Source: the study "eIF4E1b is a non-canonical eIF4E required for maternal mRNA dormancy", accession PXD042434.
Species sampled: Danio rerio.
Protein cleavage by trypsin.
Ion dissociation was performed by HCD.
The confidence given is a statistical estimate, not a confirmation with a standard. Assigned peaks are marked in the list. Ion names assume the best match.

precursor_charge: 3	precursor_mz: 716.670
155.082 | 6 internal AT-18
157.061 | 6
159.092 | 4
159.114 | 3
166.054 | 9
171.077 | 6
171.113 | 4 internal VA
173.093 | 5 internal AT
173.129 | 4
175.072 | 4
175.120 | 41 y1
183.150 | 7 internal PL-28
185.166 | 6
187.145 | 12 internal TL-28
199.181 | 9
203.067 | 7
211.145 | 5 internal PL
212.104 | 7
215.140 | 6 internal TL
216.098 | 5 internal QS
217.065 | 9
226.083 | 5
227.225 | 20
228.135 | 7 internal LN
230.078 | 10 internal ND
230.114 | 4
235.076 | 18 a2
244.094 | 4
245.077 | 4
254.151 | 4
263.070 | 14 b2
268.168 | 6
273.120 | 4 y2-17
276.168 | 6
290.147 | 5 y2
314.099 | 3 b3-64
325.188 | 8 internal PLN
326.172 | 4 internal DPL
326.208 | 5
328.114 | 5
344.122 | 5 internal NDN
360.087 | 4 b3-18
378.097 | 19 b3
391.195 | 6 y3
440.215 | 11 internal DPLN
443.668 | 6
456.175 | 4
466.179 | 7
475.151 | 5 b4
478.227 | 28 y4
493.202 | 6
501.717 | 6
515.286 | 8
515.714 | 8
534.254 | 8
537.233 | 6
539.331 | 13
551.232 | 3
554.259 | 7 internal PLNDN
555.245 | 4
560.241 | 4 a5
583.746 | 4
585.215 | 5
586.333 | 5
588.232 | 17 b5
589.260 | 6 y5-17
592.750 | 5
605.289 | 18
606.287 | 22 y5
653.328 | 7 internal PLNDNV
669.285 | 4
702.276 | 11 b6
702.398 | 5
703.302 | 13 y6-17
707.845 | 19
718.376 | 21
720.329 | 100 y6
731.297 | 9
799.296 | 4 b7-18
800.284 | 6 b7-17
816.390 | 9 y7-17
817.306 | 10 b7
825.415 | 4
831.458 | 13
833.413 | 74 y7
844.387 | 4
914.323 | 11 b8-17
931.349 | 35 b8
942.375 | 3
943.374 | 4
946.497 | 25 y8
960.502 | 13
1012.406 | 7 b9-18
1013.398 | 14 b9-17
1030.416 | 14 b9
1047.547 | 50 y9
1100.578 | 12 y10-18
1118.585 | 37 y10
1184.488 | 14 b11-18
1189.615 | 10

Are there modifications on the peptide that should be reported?
Yes. What should be reported: deamidation on N1 and oxidation on M2.

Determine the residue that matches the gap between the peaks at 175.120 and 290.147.
The gap comes to 115.027. The residue that fits is aspartate (D), residue mass 115.027.

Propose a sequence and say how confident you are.
#1 N[Deamidated]M[Oxidation]DPLNDNVATLLNQSTDR - 99%

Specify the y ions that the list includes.
y1, y2, y3, y4, y5, y6, y7, y8, y9 and y10.

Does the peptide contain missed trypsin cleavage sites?
Count: 0.